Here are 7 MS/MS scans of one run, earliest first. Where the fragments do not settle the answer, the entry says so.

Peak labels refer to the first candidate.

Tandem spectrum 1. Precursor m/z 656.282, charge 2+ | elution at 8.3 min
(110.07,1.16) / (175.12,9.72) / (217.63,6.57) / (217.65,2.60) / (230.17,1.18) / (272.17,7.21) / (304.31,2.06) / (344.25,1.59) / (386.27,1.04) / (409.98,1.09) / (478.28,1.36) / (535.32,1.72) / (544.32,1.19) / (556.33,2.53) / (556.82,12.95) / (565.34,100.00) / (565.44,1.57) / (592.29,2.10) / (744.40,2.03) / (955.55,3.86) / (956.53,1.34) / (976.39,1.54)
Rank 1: none found

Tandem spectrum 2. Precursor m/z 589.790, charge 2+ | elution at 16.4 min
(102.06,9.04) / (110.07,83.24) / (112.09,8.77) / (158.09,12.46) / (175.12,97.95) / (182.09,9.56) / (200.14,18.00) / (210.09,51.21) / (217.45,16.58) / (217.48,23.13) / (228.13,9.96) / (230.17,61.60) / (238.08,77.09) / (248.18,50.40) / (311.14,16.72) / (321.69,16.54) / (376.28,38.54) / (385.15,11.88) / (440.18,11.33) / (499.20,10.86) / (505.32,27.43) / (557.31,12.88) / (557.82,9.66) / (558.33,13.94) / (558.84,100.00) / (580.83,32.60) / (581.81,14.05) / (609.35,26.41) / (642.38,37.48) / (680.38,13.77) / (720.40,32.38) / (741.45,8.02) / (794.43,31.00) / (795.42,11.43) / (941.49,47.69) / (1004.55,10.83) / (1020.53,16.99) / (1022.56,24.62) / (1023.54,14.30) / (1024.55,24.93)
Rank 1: none found

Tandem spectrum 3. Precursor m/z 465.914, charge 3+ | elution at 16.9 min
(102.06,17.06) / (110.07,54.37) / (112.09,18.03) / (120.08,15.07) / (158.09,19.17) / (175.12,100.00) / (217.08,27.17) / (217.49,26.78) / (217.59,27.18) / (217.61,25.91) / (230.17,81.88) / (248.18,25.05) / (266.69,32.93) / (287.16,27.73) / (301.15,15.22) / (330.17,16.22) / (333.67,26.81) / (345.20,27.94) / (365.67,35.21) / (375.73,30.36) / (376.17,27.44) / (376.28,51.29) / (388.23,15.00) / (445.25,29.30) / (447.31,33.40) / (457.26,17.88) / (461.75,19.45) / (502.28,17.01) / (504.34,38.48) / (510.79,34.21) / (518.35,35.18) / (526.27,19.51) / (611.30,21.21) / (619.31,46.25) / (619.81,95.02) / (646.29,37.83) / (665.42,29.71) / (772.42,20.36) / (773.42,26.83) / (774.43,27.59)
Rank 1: unassigned

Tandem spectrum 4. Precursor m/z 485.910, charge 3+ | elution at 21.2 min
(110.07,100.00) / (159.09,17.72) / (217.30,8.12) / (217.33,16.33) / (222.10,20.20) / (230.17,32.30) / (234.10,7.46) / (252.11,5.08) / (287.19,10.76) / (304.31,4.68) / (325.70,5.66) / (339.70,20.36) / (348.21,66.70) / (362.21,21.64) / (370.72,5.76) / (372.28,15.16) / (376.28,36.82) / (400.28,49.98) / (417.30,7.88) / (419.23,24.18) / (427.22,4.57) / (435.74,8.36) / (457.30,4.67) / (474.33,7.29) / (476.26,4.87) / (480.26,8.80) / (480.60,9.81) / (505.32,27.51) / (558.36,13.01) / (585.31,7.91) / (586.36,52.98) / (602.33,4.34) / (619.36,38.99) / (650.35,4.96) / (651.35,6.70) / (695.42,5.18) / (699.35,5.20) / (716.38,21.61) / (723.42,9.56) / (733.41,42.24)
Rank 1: no reliable match

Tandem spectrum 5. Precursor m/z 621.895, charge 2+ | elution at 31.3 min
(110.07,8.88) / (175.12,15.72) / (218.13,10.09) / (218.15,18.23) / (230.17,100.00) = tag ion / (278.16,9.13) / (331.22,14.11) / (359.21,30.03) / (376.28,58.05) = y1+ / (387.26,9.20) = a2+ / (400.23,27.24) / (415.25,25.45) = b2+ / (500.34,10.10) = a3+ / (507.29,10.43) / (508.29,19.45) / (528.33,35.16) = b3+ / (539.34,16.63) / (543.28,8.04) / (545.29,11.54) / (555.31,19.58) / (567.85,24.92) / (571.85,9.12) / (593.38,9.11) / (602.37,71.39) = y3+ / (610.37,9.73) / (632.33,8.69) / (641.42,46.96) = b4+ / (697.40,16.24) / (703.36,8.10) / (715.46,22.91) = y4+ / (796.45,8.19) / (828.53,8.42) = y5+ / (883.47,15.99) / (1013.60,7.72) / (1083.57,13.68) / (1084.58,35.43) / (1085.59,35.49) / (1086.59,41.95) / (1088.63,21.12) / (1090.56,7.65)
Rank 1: (tmt)-GQILPEK(tmt)
Match probability: 55%
Also possible: none found

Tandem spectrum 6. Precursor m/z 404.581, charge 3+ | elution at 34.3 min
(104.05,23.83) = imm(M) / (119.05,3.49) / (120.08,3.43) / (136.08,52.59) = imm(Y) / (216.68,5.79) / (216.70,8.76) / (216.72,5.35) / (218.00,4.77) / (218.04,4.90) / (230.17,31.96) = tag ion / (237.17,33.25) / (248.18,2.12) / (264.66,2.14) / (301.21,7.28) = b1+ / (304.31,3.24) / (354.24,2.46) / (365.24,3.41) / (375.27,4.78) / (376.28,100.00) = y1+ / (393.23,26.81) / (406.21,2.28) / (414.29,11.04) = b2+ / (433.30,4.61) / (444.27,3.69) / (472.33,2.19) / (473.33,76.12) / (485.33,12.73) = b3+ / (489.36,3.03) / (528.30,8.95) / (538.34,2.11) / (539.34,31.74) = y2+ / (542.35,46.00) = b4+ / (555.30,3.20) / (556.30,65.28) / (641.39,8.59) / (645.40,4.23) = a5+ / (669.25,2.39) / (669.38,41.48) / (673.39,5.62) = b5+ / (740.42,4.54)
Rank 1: (tmt)-ALAGMYK(tmt)
Match probability: 99%
Also possible: none found
Elemental formula: C50[13C]8H96N10[15N]2O13S
Order not shown by the fragments: none

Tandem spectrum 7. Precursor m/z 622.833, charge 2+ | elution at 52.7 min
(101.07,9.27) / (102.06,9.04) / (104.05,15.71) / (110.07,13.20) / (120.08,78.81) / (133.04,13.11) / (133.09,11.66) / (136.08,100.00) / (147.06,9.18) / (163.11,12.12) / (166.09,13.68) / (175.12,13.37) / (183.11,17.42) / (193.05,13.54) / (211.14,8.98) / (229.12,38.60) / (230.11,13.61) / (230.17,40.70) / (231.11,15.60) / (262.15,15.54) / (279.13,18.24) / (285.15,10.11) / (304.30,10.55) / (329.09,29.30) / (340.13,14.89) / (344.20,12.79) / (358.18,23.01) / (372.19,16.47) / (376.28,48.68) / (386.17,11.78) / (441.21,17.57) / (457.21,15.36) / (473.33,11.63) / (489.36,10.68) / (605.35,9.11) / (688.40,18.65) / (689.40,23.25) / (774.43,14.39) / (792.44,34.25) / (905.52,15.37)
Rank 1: unassigned

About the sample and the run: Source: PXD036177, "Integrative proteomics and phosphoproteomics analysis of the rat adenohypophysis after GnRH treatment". The sample derives from Rattus norvegicus. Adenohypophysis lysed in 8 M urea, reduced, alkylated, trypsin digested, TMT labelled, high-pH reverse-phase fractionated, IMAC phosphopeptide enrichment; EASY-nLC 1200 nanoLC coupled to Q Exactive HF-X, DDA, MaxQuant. Sample conditions: material: adenohypophysis; multiplexed conditions: negative control and GnRH (gonadorelin) treated. enzyme=trypsin. The spectra were recorded with HCD fragmentation.